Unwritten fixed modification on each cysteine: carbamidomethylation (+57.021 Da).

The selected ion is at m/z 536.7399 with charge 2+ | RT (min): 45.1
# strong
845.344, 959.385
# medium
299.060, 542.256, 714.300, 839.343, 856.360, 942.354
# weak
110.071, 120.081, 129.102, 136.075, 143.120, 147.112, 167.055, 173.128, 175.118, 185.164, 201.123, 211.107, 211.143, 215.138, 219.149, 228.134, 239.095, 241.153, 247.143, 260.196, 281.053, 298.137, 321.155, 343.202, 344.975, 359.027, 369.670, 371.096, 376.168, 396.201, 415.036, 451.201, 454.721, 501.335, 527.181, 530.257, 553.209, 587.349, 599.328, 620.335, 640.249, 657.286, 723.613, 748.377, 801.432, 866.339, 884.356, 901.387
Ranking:
- INMGDFPSLG with a sodium ion in place of a proton (+21.982 Da); the site is not settled (90%)
Observed mass: 1071.465 Da
Peak annotations:
657.286: y6
714.300: y7 +G
845.344: y8 +M
959.385: y9 +N
228.134: b2 +IN
553.209: b5 +MGD[+21.9819]
884.356: b8 +FPS
942.354: y9-NH3
211.107: b2-NH3
866.339: b8-H2O
856.360: a8
173.128: internal SL-CO
201.123: internal SL
120.081: imm(F)

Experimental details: Sample origin: Polytomella sp. SAG 198.80. Sample details: strain: SAG 198.80; material: cells; medium: HBP medium with butyrate (1 gC/L); time: exponential growth phase. Digestion: trypsin. Measured on Q Exactive HF.